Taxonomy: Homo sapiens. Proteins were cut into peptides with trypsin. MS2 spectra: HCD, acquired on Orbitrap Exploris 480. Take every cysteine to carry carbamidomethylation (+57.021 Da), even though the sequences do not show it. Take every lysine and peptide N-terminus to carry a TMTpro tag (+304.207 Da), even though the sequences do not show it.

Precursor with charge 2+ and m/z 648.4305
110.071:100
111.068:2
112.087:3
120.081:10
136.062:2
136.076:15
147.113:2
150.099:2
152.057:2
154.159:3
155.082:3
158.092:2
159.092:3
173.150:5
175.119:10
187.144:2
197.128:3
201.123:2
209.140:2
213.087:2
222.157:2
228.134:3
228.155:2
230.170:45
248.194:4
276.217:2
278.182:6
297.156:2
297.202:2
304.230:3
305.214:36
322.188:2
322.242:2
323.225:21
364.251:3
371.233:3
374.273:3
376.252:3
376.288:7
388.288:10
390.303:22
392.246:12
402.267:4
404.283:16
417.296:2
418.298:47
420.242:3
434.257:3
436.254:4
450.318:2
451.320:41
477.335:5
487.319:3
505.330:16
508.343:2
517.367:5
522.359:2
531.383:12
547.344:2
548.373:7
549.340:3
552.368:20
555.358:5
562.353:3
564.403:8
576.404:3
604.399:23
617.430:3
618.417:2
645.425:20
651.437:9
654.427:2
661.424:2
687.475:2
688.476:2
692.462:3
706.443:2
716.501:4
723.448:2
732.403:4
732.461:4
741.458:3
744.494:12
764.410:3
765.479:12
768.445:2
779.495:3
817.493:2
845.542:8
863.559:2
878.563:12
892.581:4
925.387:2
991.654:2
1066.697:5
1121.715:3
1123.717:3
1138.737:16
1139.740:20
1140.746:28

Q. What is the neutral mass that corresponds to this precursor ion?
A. That works out to 1294.846 Da: (m/z − 1.00728) × 2.

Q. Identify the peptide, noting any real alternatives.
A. VLSGALK, 95%

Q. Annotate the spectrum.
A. tag ion at 305.214; a1 at 376.288; b1 at 404.283; y1 at 451.320; b2 at 517.367; y2 at 564.403; a3 at 576.404; b3 at 604.399; y3-H2O at 617.430; y3-NH3 at 618.417; b4 at 661.424; y4 at 692.462; b5 at 732.461; y5 at 779.495; b6 at 845.542; y6 at 892.581

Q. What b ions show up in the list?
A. b1, b2, b3, b4, b5 and b6.

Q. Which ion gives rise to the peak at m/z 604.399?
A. It is b3 at m/z 604.399: the first 3 residues (VLS), charge 1+.

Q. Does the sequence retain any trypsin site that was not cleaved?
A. None were missed.

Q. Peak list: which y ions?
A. y1, y2, y4, y5 and y6.